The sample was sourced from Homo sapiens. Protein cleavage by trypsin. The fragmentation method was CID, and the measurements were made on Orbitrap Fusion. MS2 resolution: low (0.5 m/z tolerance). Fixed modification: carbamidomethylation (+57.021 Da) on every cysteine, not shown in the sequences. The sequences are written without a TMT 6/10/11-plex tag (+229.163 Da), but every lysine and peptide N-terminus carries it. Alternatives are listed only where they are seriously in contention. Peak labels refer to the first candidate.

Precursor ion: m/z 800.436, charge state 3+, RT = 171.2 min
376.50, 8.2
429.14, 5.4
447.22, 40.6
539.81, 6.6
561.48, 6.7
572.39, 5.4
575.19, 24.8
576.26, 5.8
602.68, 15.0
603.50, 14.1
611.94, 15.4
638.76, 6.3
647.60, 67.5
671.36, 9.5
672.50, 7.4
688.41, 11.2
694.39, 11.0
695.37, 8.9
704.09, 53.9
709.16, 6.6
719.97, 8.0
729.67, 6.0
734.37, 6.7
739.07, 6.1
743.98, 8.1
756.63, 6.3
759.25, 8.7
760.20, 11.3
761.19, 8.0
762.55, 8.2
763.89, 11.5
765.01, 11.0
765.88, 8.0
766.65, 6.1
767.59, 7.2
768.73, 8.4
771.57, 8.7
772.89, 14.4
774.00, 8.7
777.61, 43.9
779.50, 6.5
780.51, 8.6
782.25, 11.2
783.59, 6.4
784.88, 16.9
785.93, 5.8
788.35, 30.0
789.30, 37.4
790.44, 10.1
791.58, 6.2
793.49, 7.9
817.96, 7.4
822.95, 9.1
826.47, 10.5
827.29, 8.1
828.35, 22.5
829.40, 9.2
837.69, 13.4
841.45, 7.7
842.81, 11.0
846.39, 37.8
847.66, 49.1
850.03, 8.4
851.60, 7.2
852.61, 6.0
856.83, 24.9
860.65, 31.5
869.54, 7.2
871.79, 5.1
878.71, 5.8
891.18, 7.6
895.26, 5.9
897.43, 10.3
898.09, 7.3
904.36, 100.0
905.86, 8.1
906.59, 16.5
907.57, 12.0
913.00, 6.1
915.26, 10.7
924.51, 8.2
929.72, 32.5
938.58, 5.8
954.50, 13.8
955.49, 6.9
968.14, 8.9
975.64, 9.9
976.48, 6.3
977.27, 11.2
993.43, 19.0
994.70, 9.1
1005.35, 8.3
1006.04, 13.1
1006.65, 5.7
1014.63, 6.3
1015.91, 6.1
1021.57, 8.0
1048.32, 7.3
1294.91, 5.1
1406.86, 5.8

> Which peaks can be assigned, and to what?
447.22,y4
575.19,y5
688.41,y6
789.30,y7
846.39,y8
993.43,y9
694.39,b4
793.49,b5
906.59,b6
1021.57,b7
611.94,b10^2
647.60,b11^2
1406.86,b12
704.09,b12^2
777.61,b13^2
913.00,b16^2
977.27,b17^2
429.14,y4-H2O
828.35,y8-H2O
847.66,b15-H2O^2
968.14,b17-H2O^2
576.26,y5+i
790.44,y7+i
907.57,b6+i

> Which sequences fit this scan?
#1 FGFIVIDGSGALFGTLQGNTR (near certain, 99%)

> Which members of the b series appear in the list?
b4, b5, b6, b7, b10, b11, b12, b13, b16 and b17.